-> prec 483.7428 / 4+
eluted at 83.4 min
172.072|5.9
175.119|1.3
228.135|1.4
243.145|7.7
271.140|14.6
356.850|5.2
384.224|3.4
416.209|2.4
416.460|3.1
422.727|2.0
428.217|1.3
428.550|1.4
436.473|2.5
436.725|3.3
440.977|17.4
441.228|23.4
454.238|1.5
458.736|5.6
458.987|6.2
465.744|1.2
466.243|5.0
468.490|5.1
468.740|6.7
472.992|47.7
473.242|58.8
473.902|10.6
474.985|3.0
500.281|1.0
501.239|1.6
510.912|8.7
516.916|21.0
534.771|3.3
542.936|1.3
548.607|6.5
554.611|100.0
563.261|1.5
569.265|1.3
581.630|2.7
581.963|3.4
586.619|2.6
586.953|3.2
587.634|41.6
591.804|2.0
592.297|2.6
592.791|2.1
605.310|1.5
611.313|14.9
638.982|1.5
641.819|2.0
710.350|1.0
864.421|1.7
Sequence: (carb)-GAVIEHVDHSGMRPLDR (prob. 0.80) or none of these (prob. 0.20)
Precursor neutral mass: 1930.942 Da
Fragment assignments: 172.072 [b2], 175.119 [y1], 243.145 [a3], 271.140 [b3], 356.850 [y9^3], 384.224 [b4], 416.209 [y14^4], 416.460 [y14^4 iso1], 422.727 [y7^2], 428.217 [y11^3], 428.550 [y11^3 iso1], 440.977 [y15^4], 441.228 [y15^4 iso1], 458.736 [y16^4], 458.987 [y16^4 iso1], 466.243 [y8^2], 473.902 [y12^3], 500.281 [y4], 501.239 [b9^2], 516.916 [y13^3], 534.771 [y9^2], 554.611 [y14^3], 586.619 [b16^3], 586.953 [b16^3 iso1], 587.634 [y15^3], 611.313 [y16^3], 641.819 [y11^2], 710.350 [y12^2], 864.421 [b8]

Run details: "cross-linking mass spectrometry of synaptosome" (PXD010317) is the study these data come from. Sample source (organism): Mus musculus. The protein sample was treated with trypsin for digestion. Instrument used: LTQ Orbitrap Elite. Fragmentation used: CID.